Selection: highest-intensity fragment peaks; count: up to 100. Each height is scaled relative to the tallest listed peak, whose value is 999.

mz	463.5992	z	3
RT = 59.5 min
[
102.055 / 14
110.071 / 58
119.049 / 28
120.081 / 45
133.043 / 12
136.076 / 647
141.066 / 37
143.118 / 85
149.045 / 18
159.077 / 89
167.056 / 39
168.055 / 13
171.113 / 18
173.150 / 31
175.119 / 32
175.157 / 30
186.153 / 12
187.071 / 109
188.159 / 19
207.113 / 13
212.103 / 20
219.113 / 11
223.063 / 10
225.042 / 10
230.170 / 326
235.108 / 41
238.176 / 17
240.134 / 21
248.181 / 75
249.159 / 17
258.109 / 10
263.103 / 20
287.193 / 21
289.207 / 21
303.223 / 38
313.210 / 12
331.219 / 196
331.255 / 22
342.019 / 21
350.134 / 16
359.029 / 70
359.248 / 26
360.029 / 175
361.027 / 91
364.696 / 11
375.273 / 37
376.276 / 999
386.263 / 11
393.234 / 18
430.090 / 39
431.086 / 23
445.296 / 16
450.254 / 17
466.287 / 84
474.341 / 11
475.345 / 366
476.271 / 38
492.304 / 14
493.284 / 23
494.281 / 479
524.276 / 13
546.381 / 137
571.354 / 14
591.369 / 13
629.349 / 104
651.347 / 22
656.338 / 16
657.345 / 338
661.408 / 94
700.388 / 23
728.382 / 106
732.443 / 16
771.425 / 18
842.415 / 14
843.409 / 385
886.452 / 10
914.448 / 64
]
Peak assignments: 376.276 (y1); 136.076 (Y immonium); 494.281 (b2); 843.409 (b5); 475.345 (y2); 657.345 (b3); 230.170 (tag ion); 331.219 (b1); 546.381 (y3); 187.071 (AD internal); 728.382 (b4); 629.349 (a3); 661.408 (y4); 159.077 (AD-CO internal); 143.118 (AV-CO internal); 466.287 (a2); 914.448 (b6); 235.108 (YA internal); 476.271 (b2-H2O); 303.223 (a1); 359.248 (y1-NH3); 700.388 (a4); 171.113 (AV internal); 238.176 (y2²⁺); 732.443 (y5); 350.134 (YAD internal); 207.113 (YA-CO internal); 886.452 (a6); 258.109 (ADA internal)
Likeliest peptide: (tmt)-TYYADAVK(tmt), very strong, 99%
Modifications: a TMT 6/10/11-plex tag on the N-terminus and a TMT 6/10/11-plex tag on K8
Molecular formula: C59[13C]8H103N11[15N]2O18
Precursor error: +0.3 ppm
Cleavages seen: 7 of 7
Observed mass: 1387.776 Da

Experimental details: The sample originates from Canis lupus. Experimental condition: material: serum. For digestion, trypsin was used. The instrument used was Q Exactive.